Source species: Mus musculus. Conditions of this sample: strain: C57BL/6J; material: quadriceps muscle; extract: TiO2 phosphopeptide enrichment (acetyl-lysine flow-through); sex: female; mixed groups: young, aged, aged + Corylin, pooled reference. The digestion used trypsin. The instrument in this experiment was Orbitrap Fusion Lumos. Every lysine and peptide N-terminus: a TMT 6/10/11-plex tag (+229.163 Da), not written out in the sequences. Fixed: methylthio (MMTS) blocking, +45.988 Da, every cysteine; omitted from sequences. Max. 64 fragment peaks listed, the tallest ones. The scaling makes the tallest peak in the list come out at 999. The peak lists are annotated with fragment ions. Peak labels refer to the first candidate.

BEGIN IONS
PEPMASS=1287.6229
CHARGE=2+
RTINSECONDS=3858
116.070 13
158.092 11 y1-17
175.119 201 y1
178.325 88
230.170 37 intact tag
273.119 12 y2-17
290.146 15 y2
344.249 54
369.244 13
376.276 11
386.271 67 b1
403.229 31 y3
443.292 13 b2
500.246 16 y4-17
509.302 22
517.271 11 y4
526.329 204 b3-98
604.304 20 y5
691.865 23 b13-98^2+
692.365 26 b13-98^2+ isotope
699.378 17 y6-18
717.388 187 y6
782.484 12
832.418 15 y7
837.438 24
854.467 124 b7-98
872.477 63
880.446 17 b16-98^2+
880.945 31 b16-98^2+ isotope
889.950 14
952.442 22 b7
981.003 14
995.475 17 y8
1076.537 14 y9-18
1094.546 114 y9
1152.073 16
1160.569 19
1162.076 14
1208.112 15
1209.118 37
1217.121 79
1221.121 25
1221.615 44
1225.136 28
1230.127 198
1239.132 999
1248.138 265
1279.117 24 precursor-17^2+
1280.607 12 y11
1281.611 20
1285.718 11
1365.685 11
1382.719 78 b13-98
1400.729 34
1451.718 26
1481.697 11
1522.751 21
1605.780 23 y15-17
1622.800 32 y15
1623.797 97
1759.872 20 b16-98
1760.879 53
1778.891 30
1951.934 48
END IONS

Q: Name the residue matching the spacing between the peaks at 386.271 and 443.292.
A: The peaks are 57.021 apart, matching glycine (G) with residue mass 57.021.

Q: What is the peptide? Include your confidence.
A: RGT(+79.97)GGVDTAAVADVYDISNIDR [0.99]

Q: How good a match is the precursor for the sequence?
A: theoretical_mz=1287.6236; error=-0.5 ppm.

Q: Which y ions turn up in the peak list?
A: y1, y2, y3, y4, y5, y6, y7, y8, y9, y11 and y15.

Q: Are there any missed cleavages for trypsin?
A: Yes: after R1 (1 in all).

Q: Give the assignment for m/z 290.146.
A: m/z 290.146: y2, the last 2 residues (DR), charge 1+.